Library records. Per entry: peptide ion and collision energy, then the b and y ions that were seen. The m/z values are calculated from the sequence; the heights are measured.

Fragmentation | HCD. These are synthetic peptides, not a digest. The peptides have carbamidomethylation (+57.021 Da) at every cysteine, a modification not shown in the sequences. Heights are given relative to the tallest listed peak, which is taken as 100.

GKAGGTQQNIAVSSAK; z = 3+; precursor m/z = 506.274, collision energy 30
- m/z: 147.11; Int: 4 <y1>
- m/z: 186.12; Int: 13 <b2>
- m/z: 218.15; Int: 5 <y2>
- m/z: 236.63; Int: 1 <b6 2+>
- m/z: 246.14; Int: 1 <y5 2+>
- m/z: 257.16; Int: 2 <b3>
- m/z: 281.66; Int: 1 <y6 2+>
- m/z: 300.66; Int: 5 <b7 2+>
- m/z: 305.18; Int: 8 <y3>
- m/z: 314.18; Int: 3 <b4>
- m/z: 338.21; Int: 1 <y7 2+>
- m/z: 364.69; Int: 3 <b8 2+>
- m/z: 371.20; Int: 2 <b5>
- m/z: 392.21; Int: 30 <y4>
- m/z: 421.71; Int: 8 <b9 2+>
- m/z: 459.26; Int: 1 <y9 2+>
- m/z: 472.25; Int: 6 <b6>
- m/z: 478.25; Int: 5 <b10 2+>
- m/z: 491.28; Int: 38 <y5>
- m/z: 513.77; Int: 1 <b11 2+>
- m/z: 562.32; Int: 100 <y6>
- m/z: 600.31; Int: 11 <b7>
- m/z: 675.40; Int: 20 <y7>
- m/z: 728.37; Int: 8 <b8>
- m/z: 789.45; Int: 16 <y8>
- m/z: 842.41; Int: 21 <b9>
- m/z: 917.51; Int: 5 <y9>
- m/z: 955.50; Int: 1 <b10>
- m/z: 1026.53; Int: 1 <b11>

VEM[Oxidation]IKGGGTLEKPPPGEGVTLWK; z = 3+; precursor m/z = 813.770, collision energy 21
- m/z: 229.12; Int: 8 <b2>
- m/z: 376.15; Int: 7 <b3>
- m/z: 542.30; Int: 7 <y10 2+>
- m/z: 590.82; Int: 100 <y11 2+>
- m/z: 630.34; Int: 25 <b12 2+>
- m/z: 654.87; Int: 8 <y12 2+>
- m/z: 727.39; Int: 9 <b14 2+>
- m/z: 976.04; Int: 9 <y19 2+>
- m/z: 1054.06; Int: 8 <b21 2+>
- m/z: 1083.58; Int: 11 <y10>
- m/z: 1131.57; Int: 14 <b11>
- m/z: 1180.64; Int: 32 <y11>
- m/z: 1259.67; Int: 29 <b12>

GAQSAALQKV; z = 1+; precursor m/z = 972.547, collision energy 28
- m/z: 246.18; Int: 21 <y2>
- m/z: 257.12; Int: 10 <b3>
- m/z: 374.24; Int: 29 <y3>
- m/z: 415.19; Int: 20 <b5>
- m/z: 486.23; Int: 76 <b6>
- m/z: 487.32; Int: 43 <y4>
- m/z: 558.36; Int: 33 <y5>
- m/z: 599.31; Int: 100 <b7>
- m/z: 629.40; Int: 20 <y6>
- m/z: 716.43; Int: 17 <y7>
- m/z: 727.37; Int: 46 <b8>
- m/z: 855.47; Int: 18 <b9>

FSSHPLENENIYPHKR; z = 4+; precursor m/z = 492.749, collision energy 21
- m/z: 175.12; Int: 2 <y1>
- m/z: 230.10; Int: 1 <b4 2+>
- m/z: 235.11; Int: 7 <b2>
- m/z: 269.17; Int: 7 <y4 2+>
- m/z: 335.17; Int: 3 <b6 2+>
- m/z: 350.70; Int: 4 <y5 2+>
- m/z: 390.87; Int: 1 <y9 3+>
- m/z: 399.69; Int: 3 <b7 2+>
- m/z: 407.24; Int: 2 <y6 2+>
- m/z: 440.27; Int: 1 <y3>
- m/z: 456.71; Int: 2 <b8 2+>
- m/z: 459.20; Int: 6 <b4>
- m/z: 464.26; Int: 6 <y7 2+>
- m/z: 503.93; Int: 27 <y12 3+>
- m/z: 521.24; Int: 4 <b9 2+>
- m/z: 528.78; Int: 3 <y8 2+>
- m/z: 537.33; Int: 28 <y4>
- m/z: 549.62; Int: 5 <y13 3+>
- m/z: 556.25; Int: 1 <b5>
- m/z: 578.26; Int: 12 <b10 2+>
- m/z: 578.63; Int: 33 <y14 3+>
- m/z: 585.80; Int: 6 <y9 2+>
- m/z: 607.64; Int: 100 <y15 3+>
- m/z: 634.80; Int: 5 <b11 2+>
- m/z: 650.33; Int: 8 <y10 2+>
- m/z: 700.39; Int: 6 <y5>
- m/z: 706.87; Int: 2 <y11 2+>
- m/z: 755.39; Int: 24 <y12 2+>
- m/z: 798.38; Int: 2 <b7>
- m/z: 813.47; Int: 1 <y6>
- m/z: 912.42; Int: 2 <b8>
- m/z: 1041.46; Int: 1 <b9>
- m/z: 1155.51; Int: 2 <b10>